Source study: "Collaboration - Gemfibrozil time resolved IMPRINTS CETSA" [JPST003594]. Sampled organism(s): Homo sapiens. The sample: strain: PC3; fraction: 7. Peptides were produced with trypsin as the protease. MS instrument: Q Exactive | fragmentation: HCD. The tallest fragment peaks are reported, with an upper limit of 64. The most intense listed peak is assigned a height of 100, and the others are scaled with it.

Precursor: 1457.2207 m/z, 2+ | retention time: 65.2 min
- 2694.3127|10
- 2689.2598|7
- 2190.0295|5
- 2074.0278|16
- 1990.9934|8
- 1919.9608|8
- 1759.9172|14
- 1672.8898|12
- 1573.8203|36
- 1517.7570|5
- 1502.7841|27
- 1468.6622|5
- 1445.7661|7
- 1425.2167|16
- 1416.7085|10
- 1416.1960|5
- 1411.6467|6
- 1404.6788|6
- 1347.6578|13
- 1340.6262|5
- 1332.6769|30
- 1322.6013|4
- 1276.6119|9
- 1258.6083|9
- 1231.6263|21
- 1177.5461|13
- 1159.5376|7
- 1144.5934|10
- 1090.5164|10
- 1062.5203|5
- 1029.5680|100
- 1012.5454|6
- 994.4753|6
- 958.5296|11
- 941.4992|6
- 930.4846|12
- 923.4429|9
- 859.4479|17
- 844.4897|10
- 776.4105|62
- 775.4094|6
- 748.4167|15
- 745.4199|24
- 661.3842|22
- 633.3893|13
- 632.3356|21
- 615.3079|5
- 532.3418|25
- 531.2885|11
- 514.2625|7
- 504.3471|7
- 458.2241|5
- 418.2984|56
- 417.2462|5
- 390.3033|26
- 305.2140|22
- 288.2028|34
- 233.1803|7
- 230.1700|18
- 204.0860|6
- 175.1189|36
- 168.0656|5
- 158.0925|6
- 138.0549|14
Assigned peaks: y1-17 at 158.0925; y1 at 175.1189; y2 at 288.2028; tag ion at 305.2140; a1 at 390.3033; y3 at 417.2462; b1 at 418.2984; int(LTNE) at 458.2241; a2 at 504.3471; y4-17 at 514.2625; y4 at 531.2885; b2 at 532.3418; y5-17 at 615.3079; y5 at 632.3356; a3 at 633.3893; b3 at 661.3842; y6 at 745.4199; a4 at 748.4167; b4 at 776.4105; y7 at 844.4897; b5-64 at 859.4479; b5 at 923.4429; b6-64 at 930.4846; y8-17 at 941.4992; y8 at 958.5296; b6 at 994.4753; y9-17 at 1012.5454; y9 at 1029.5680; b7-64 at 1090.5164; y10 at 1144.5934; b8-64 at 1177.5461; y11 at 1231.6263; b9-64 at 1276.6119; b9-18 at 1322.6013; y12 at 1332.6769; b9 at 1340.6262; b10-64 at 1347.6578; b11-64 at 1404.6788; b10 at 1411.6467; precursor-64^2 at 1425.2167; y13 at 1445.7661; b11 at 1468.6622; y14 at 1502.7841; b12-64 at 1517.7570; y15 at 1573.8203; y16 at 1672.8898; y17 at 1759.9172; y18 at 1919.9608; y19 at 1990.9934; y20-64 at 2074.0278
Putative peptide: (+304.21)-LNEDM(+15.99)AC(+57.02)SVAGITSDANVLTNELR
Confidence in the match: 0.99
Other possibilities: none in contention
Modified residues: a TMTpro tag on the N-terminus, oxidation on M5 and carbamidomethylation on C7 | Molecular formula: C113[13C]7H202N32[15N]2O45S2 | Precursor mass error: +3.0 ppm | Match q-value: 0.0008 | Protein match: Proteasome subunit alpha type-4 (PSMA4, P25789) | Location: 68-91 | Order taken from the database: none